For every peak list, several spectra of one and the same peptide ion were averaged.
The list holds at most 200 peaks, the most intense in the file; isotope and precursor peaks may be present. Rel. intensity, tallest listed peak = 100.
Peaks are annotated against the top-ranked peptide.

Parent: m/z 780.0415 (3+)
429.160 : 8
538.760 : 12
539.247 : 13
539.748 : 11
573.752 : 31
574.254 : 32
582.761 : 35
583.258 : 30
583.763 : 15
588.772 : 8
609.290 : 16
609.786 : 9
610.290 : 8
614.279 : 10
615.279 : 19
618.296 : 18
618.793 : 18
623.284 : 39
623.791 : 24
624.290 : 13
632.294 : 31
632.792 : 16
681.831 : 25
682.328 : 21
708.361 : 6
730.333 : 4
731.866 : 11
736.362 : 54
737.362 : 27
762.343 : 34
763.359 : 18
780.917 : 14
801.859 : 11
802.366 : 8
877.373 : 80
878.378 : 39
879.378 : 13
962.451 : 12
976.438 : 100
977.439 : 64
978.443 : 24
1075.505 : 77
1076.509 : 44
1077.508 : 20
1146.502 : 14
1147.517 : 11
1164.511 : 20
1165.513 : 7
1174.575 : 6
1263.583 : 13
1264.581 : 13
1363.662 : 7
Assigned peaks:
y(4): 615.279
y(5) +F: 762.343
y(6) +D: 877.373
y(7) +V: 976.438
y(8) +V: 1075.505
y(9) +V: 1174.575
y(13)^2: 801.859
b(8): 736.362
b(10) +PE: 962.451
b(11)^2 +D: 539.247
b(12) +S: 1164.511
b(12)^2: 582.761
b(13) +V: 1263.583
b(13)^2: 632.294
b(14)^2 +V: 681.831
b(12)-18: 1146.502
b(12)-18^2: 573.752
b(12)-17^2: 574.254
b(13)-18^2: 623.284
a(8): 708.361
internal PEDS: 429.160
b(11)^2 isotope: 539.748
b(12)^2 isotope: 583.258
b(12)^2 2nd isotope: 583.763
b(13)-18^2 isotope: 623.791
b(13)-18^2 2nd isotope: 624.290
b(13)^2 isotope: 632.792
b(14)^2 isotope: 682.328
b(8) isotope: 737.362
y(13)^2 isotope: 802.366
y(6) isotope: 878.378
y(6) 2nd isotope: 879.378
y(7) isotope: 977.439
y(7) 2nd isotope: 978.443
y(8) isotope: 1076.509
y(8) 2nd isotope: 1077.508
b(12)-18 isotope: 1147.517
b(12) isotope: 1165.513
b(13) isotope: 1264.581
Possible peptides:
- ASAAHLGQPEDSVVVDFNYYR [probable, 90%]
PTMs: none | Calculated monoisotopic mass: 2337.1026 Da | Residues the ladder does not order: A1-Q8, P9-E10, N18-R21

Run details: Sample organism: Zea mays. Method used for fragmentation: CID.